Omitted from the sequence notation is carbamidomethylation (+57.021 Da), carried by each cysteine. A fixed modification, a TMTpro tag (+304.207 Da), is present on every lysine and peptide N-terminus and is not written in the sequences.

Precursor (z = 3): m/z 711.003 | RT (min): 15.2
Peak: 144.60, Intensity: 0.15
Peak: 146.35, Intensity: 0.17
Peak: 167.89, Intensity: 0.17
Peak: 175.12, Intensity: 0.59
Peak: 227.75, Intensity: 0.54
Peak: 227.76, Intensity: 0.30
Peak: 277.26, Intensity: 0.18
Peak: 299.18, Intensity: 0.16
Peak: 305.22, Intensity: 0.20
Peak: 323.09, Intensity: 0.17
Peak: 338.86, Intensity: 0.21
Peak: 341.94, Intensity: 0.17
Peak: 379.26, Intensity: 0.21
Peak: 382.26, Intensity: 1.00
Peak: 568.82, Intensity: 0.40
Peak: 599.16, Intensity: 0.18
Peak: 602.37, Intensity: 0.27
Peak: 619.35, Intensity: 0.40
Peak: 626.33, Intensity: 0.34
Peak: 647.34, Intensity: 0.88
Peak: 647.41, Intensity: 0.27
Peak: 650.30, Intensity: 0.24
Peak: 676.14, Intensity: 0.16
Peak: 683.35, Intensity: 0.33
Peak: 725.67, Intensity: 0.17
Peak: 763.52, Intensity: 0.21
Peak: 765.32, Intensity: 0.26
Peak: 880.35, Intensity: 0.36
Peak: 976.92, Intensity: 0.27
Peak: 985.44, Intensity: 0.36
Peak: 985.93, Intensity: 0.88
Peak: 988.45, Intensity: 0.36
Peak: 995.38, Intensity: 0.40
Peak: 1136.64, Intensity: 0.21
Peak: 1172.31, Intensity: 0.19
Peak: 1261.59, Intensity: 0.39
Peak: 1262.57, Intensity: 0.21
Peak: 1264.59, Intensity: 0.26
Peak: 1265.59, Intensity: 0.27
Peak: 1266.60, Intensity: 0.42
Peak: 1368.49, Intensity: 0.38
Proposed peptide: DDDDDDEEDVGKR - confident
Molecular formula: C73[13C]14H137N19[15N]4O38 | Theoretical neutral mass: 2129.9846 Da | Intensity explained: 35% | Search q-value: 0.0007 | Species: Homo sapiens | Observed mass: 2129.987 Da
Labelled peaks: 175.12 is y1; 305.22 is tag ion; 382.26 is y4 2+; 568.82 is y7 2+; 626.33 is y8 2+; 647.41 is y3-NH3; 650.30 is b3; 763.52 is y4; 765.32 is b4; 880.35 is b5; 995.38 is b6; 1368.49 is b9

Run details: Sample species: Homo sapiens. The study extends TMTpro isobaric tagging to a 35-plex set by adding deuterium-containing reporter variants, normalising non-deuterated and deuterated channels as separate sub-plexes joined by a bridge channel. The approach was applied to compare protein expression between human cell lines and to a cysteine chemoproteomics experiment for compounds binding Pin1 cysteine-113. Digestion: trypsin. The spectra were recorded with HCD fragmentation.